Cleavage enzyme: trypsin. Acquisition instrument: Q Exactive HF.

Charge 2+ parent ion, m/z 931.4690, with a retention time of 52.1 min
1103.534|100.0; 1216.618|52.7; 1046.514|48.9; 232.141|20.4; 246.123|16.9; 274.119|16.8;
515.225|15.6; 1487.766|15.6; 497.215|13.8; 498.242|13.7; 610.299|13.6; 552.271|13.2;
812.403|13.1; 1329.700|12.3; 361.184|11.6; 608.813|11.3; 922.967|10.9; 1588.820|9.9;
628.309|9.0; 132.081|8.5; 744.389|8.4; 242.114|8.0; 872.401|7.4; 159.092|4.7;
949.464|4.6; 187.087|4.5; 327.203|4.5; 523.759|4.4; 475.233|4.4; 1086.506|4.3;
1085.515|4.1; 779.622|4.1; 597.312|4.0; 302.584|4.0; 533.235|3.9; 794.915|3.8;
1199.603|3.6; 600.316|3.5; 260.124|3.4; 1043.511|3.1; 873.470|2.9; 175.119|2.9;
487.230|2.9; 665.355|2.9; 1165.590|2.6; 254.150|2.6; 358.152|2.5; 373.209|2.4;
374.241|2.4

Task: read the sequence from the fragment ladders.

With m/z 931.4690 and charge 2+, the precursor has a neutral mass of 1860.923 Da.

y ladder (C-terminus first), start = water + proton (19.018):
y1 175.119: +156.101 = R
y2 232.141: +57.022 = G
y3 361.184: +129.043 = E
y4 498.242: +137.058 = H
y5 597.312: +99.070 = V
y7 812.403: +215.091 = tentatively N + T, or Q + S, order unknown
y8 949.464: +137.061 = H
y9 1046.514: +97.050 = P
y10 1103.534: +57.020 = G
y11 1216.618: +113.084 = L/I
y12 1329.700: +113.082 = L/I
y14 1487.766: +158.066 = tentatively A + S, or G + T, order unknown
y15 1588.820: +101.054 = T
Last y ion to whole peptide (MH+): 273.11 = tentatively C(+57.02) + L/I, or S + W, order unknown

b-ion ladder, read starting at the N-terminus, from a single proton (1.007):
b2 274.119: +273.112 = tentatively C(+57.02) + L/I, or S + W, order unknown
b? 533.235: +259.116 = tentatively C(+57.02) + V, or K + M, or M + Q, order unknown

So far the sequence reads [273.112 Da]T[158.066 Da]LLGPH[215.091 Da]VHEGR, with masses in place of the unread parts. L = Leu or Ile.

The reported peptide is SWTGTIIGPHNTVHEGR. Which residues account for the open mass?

The gap of 273.112 is SW, calculated 273.111.
The gap of 158.066 is GT, calculated 158.069.
The gap of 215.091 is NT, calculated 215.091.
The peptide's calculated mass is 1860.923 Da.

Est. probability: 99%
Peak identities: 159.092 [W immonium] | 175.119 [y1] | 232.141 [y2] | 242.114 [internal TGT-H2O] | 246.123 [a2] | 260.124 [internal TGT] | 274.119 [b2] | 361.184 [y3] | 373.209 [internal TGTI] | 475.233 [y8++] | 498.242 [y4] | 515.225 [b5-H2O] | 523.759 [y9++] | 533.235 [b5] | 552.271 [y10++] | 597.312 [y5] | 608.813 [y11++] | 628.309 [b6-H2O] | 665.355 [y12++] | 744.389 [y14++] | 794.915 [y15++] | 812.403 [y7] | 949.464 [y8] | 1046.514 [y9] | 1085.515 [y10-H2O] | 1086.506 [y10-NH3] | 1103.534 [y10] | 1199.603 [y11-NH3] | 1216.618 [y11] | 1329.700 [y12] | 1487.766 [y14] | 1588.820 [y15]